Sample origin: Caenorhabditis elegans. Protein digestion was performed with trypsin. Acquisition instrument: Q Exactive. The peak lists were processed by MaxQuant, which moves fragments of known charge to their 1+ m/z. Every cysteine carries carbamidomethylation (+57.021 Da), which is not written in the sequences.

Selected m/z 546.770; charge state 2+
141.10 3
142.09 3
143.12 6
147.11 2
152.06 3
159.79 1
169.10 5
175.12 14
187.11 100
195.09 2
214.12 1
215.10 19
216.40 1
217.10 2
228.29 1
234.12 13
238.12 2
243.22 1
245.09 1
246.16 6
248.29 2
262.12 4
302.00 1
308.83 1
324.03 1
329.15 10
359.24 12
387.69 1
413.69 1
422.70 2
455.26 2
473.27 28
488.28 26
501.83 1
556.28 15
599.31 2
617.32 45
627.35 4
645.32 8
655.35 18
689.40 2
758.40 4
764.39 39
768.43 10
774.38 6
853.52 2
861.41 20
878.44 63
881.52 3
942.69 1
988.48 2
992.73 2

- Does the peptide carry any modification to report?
  No, none to report.

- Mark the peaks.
  175.12 y1 +R | 246.16 y2 +A | 359.24 y3 +L | 488.28 y4 +E | 617.32 y5 +E | 764.39 y6 +F | 878.44 y7 +N | 215.10 b2 +DV | 329.15 b3 +N | 599.31 y5-18 | 861.41 y7-17 | 187.11 a2 | 214.12 int. VN | 234.12 int. NF-28 | 262.12 int. NF

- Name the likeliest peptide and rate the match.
    DVNFEELAR (very strong)

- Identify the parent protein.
  26S protease regulatory subunit 6A (rpt-5, O76371), residues 369 to 377.

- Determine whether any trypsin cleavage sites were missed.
  None.